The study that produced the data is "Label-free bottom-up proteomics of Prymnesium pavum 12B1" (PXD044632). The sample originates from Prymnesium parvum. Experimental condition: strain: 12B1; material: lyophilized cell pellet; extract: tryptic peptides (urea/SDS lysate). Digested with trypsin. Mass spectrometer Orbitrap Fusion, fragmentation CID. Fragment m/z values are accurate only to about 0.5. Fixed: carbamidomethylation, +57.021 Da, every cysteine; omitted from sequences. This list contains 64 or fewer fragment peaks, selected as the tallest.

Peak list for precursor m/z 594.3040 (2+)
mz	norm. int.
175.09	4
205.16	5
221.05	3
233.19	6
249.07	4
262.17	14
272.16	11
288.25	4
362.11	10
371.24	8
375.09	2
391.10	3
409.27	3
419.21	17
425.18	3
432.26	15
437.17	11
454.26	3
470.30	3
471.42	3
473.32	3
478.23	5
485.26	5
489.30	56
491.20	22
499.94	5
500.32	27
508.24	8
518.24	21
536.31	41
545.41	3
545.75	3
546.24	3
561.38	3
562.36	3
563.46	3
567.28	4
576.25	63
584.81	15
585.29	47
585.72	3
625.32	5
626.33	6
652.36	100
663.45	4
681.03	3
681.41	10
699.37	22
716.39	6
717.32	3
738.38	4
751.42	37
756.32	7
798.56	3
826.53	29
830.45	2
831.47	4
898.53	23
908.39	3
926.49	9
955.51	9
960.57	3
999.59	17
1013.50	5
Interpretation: STTFVYGGLSR (near certain, 99%)
Chemical formula: C53H82N14O17 | Monoisotopic mass: 1186.5982 Da | Source protein: Enoyl reductase (ER) domain-containing protein (AB1Y20_017177, A0AB34ICU7) | Residues: 245-255 | Precursor neutral mass: 1186.593 Da | Residues the ladder does not order: S1-T2, G8-L9
Assigned peaks: 175.09 -> y1, 262.17 -> y2 or a3, 272.16 -> b3-18, 409.27 -> a4, 419.21 -> b4-18, 432.26 -> y4, 437.17 -> b4, 489.30 -> y5, 500.32 -> y9(2+), 518.24 -> b5-18, 536.31 -> b5, 585.29 -> precursor-18(2+), 652.36 -> y6, 681.41 -> b6-18, 699.37 -> b6, 738.38 -> b7-18, 751.42 -> y7, 756.32 -> b7, 898.53 -> y8, 908.39 -> b9-18, 926.49 -> b9, 999.59 -> y9, 1013.50 -> b10